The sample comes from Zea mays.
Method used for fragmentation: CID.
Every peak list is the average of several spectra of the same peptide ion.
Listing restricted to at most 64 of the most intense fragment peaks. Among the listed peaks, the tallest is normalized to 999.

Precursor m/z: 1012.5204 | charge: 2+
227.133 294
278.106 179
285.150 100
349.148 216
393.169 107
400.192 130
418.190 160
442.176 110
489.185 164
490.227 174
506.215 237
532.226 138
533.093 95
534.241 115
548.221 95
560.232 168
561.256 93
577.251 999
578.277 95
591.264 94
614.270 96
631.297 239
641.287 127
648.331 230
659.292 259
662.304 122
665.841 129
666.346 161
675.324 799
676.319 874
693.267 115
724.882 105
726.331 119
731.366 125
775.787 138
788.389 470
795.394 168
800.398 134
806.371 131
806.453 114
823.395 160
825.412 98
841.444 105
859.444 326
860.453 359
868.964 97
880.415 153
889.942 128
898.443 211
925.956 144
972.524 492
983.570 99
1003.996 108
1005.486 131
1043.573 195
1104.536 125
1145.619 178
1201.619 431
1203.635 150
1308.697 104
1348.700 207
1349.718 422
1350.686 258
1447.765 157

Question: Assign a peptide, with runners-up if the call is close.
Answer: {"DLYNAVFGTALALGQEDVK": "99%"}

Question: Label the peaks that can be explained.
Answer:
* 278.106 = int(YN)
* 285.150 = int(NAV)
* 349.148 = int(YNA)
* 489.185 = b4-NH3
* 490.227 = y4
* 506.215 = b4
* 560.232 = b5-NH3
* 577.251 = b5
* 648.331 = a6
* 659.292 = b6-NH3
* 665.841 = y13-H2O++
* 666.346 = y13-NH3++
* 675.324 = y6
* 676.319 = b6
* 788.389 = y7
* 795.394 = a7
* 806.371 = b7-NH3
* 823.395 = b7
* 841.444 = y8-H2O
* 859.444 = y8
* 860.453 = y8 iso1
* 880.415 = b8
* 889.942 = y17-NH3++
* 898.443 = y17++
* 972.524 = y9
* 1003.996 = precursor-NH3++
* 1043.573 = y10
* 1201.619 = y12
* 1348.700 = y13
* 1349.718 = b13
* 1447.765 = y14

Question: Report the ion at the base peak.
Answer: Ion b5 is the peak at m/z 577.251: the first 5 residues (DLYNA), charge 1+.

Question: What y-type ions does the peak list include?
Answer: y4, y6, y7, y8, y9, y10, y12, y13, y14 and y17.